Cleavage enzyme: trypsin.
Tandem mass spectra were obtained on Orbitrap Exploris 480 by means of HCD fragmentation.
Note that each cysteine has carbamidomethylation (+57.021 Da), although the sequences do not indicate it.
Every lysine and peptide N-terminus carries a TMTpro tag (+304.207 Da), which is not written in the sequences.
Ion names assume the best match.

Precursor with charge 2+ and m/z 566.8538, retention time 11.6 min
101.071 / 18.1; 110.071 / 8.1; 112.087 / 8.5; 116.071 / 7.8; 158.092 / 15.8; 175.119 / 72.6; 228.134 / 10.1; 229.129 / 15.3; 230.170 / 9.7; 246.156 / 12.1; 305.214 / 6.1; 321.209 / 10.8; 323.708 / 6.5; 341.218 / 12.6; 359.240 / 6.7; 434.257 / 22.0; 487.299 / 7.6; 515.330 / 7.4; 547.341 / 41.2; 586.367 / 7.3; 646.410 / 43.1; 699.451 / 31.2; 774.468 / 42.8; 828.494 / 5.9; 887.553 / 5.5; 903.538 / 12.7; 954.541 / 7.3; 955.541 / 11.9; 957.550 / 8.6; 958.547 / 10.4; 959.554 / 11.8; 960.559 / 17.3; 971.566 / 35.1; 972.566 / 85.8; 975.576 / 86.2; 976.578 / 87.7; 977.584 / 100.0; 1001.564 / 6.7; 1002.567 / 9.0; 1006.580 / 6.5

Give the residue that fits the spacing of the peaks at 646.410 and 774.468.
Between the peaks lies a gap of 128.058, matching glutamine (Q), for which the residue mass is 128.059.

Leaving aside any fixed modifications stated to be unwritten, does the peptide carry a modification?
None.

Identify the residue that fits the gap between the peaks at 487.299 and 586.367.
Gap of 99.068 observed, consistent with residue mass 99.068 for valine (V).

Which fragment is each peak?
y1	175.12
y2	246.16
y3	359.24
y4	487.30
y5	586.37
y6	699.45
b1	434.26
b2	547.34
b3	646.41
b4	774.47
b5	887.55
y1-17	158.09
y2-17	229.13
LVQ internal	341.22
Q immonium	101.07
R-17 immonium	112.09
whole tag	305.21

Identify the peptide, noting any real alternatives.
  ELVQIAR | secure

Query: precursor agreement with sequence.
The theoretical m/z is 566.8541, which gives an error of -0.5 ppm.

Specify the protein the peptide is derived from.
Proline-serine-threonine phosphatase-interacting protein 1 (Pstpip1, P97814), residues 56 to 62.

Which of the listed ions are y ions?
y1, y2, y3, y4, y5 and y6.

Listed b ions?
b1, b2, b3, b4 and b5.